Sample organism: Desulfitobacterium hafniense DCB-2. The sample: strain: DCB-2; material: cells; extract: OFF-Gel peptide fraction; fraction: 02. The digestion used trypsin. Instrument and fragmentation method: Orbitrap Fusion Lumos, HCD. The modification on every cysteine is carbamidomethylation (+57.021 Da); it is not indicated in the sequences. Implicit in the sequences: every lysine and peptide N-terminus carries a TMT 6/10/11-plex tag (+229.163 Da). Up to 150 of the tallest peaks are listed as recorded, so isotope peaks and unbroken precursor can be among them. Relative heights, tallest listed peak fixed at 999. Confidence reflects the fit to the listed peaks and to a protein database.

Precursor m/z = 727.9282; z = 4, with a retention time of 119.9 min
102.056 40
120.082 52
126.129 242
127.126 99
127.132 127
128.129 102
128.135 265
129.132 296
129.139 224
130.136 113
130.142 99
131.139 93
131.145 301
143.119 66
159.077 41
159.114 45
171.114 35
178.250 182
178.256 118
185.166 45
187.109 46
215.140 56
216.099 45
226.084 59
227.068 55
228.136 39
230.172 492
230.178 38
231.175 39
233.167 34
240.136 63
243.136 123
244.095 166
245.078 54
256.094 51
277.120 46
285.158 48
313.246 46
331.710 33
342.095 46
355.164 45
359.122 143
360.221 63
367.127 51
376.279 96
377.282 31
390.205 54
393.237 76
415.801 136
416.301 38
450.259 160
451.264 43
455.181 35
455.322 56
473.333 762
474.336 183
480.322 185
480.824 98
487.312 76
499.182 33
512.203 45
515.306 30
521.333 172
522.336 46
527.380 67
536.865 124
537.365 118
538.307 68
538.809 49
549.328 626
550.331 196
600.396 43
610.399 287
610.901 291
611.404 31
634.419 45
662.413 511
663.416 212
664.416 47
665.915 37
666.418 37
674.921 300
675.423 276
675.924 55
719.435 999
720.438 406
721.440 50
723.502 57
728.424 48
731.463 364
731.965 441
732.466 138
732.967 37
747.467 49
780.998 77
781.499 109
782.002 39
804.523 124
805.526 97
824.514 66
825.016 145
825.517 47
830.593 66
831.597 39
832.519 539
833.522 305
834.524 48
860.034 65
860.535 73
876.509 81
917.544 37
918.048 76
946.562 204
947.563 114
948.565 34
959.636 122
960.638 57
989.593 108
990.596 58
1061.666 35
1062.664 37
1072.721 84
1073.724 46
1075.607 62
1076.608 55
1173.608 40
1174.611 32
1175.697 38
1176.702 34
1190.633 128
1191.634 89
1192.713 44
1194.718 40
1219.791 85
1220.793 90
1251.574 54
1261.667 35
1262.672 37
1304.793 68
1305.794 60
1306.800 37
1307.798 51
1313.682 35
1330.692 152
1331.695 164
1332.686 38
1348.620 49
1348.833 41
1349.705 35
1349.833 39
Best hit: YGVLGLNEDASVLEFIEKPK
Reliability: confident
Elemental formula: C126[13C]12H221N26[15N]3O38
Calculated monoisotopic mass: 2907.6566 Da
Intensity explained: 87%
Cleavages seen: 19 of 19
Protein: Glucose-1-phosphate cytidylyltransferase (Dhaf_4187, B8FTV2)
Species: Desulfitobacterium hafniense
Measured neutral mass: 2907.684 Da
Residues whose order the peaks leave open: none
Peak assignments:
102.056  imm. E
120.082  imm. F
126.129  tag reporter
127.126  tag reporter
127.132  tag reporter
128.129  tag reporter
128.135  tag reporter
129.132  tag reporter
129.139  tag reporter
130.136  tag reporter
130.142  tag reporter
131.139  tag reporter
131.145  tag reporter
143.119  int LG-CO
159.077  int AS
159.114  int SV-CO
171.114  int LG
187.109  int SV
215.140  int LE-CO
216.099  int NE-CO
226.084  int NE-H2O
227.068  int ED-H2O
228.136  int LN
230.172  whole tag
231.175  whole tag isotope
243.136  int LE
244.095  int NE
245.078  int ED
277.120  int EF
285.158  int GLN
359.122  int NED
376.279  y1
377.282  y1 isotope
390.205  int LEF
393.237  b1
415.801  y3++
416.301  y3++ isotope
450.259  b2
451.264  b2 isotope
455.322  y2-H2O
473.333  y2
474.336  y2 isotope
480.322  y4++
480.824  y4++ isotope
487.312  int EK
521.333  a3
522.336  a3 isotope
536.865  y5++
537.365  y5++ isotope
549.328  b3
550.331  b3 isotope
600.396  int IEK
610.399  y6++
610.901  y6++ isotope
611.404  y6++ 2nd isotope
634.419  a4
662.413  b4
663.416  b4 isotope
664.416  b4 2nd isotope
665.915  y7-H2O++
666.418  y7-H2O++ isotope
674.921  y7++
675.423  y7++ isotope
675.924  y7++ 2nd isotope
719.435  b5
720.438  b5 isotope
721.440  b5 2nd isotope
731.463  y8++
731.965  y8++ isotope
732.466  y8++ 2nd isotope
732.967  y8++ 3rd isotope
747.467  int FIEK
780.998  y9++
781.499  y9++ isotope
782.002  y9++ 2nd isotope
804.523  a6
805.526  a6 isotope
824.514  y10++
830.593  y3
831.597  y3 isotope
832.519  b6
833.522  b6 isotope
834.524  b6 2nd isotope
860.034  y11++
860.535  y11++ isotope
917.544  y12++
918.048  y12++ isotope
946.562  b7
947.563  b7 isotope
948.565  b7 2nd isotope
959.636  y4
960.638  y4 isotope
1072.721  y5
1073.724  y5 isotope
1075.607  b8
1076.608  b8 isotope
1173.608  b9-NH3
1174.611  b9-NH3 isotope
1190.633  b9
1191.634  b9 isotope
1219.791  y6
1220.793  y6 isotope
1261.667  b10
1262.672  b10 isotope
1330.692  b11-H2O
1331.695  b11-H2O isotope
1348.833  y7
1349.833  y7 isotope